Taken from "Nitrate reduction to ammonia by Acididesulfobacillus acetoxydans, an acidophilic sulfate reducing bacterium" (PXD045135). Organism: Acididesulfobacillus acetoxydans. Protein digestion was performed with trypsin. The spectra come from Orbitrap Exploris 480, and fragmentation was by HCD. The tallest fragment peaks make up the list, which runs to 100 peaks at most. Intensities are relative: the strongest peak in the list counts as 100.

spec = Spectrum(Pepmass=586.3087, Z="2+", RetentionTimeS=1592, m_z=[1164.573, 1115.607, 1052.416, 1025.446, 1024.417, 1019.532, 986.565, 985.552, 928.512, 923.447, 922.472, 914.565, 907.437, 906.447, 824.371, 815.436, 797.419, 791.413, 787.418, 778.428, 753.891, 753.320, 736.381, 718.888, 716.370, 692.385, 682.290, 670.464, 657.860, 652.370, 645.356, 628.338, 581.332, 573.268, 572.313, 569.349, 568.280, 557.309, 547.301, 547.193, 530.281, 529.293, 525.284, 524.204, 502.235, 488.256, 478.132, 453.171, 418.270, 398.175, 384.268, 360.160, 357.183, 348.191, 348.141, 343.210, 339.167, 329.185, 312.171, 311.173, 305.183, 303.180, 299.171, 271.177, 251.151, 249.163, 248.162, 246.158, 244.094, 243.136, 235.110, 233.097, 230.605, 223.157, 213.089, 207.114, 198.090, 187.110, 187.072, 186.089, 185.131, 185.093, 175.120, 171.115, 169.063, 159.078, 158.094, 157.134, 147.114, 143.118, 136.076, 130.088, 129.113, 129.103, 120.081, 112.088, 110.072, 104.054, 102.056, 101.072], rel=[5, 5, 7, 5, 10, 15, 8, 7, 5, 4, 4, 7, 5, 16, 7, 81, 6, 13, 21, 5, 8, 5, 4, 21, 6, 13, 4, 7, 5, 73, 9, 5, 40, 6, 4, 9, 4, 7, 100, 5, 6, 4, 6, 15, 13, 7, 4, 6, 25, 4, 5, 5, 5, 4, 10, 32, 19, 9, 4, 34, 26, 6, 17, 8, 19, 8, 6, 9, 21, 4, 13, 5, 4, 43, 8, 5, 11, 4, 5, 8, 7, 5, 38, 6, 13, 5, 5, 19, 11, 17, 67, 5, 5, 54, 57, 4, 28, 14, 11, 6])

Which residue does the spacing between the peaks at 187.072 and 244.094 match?
A gap of 57.022 fits glycine (G), residue mass 57.021.

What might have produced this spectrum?
1. EGGLYAYLGTK, probability 0.99

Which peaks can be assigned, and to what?
102.056 is a1 | 129.103 is y1-18 | 130.088 is y1-17 | 136.076 is Y immonium | 147.114 is y1 | 159.078 is a2 | 169.063 is b2-18 | 187.072 is b2 | 244.094 is b3 | 248.162 is y2 | 305.183 is y3 | 329.185 is a4 | 339.167 is b4-18 | 348.191 is internal-LYA | 357.183 is b4 | 398.175 is internal-YAY | 418.270 is y4 | 502.235 is b5-18 | 573.268 is b6-18 | 581.332 is y5 | 652.370 is y6 | 797.419 is y7-18 | 815.436 is y7 | 906.447 is b9-18 | 928.512 is y8 | 985.552 is y9

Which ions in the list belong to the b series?
b2, b3 and b4.

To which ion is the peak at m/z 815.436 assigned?
The signal at m/z 815.436 is annotated y7: the last 7 residues (YAYLGTK), charge 1+.

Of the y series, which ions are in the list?
y1, y2, y3, y4, y5, y6, y7, y8 and y9.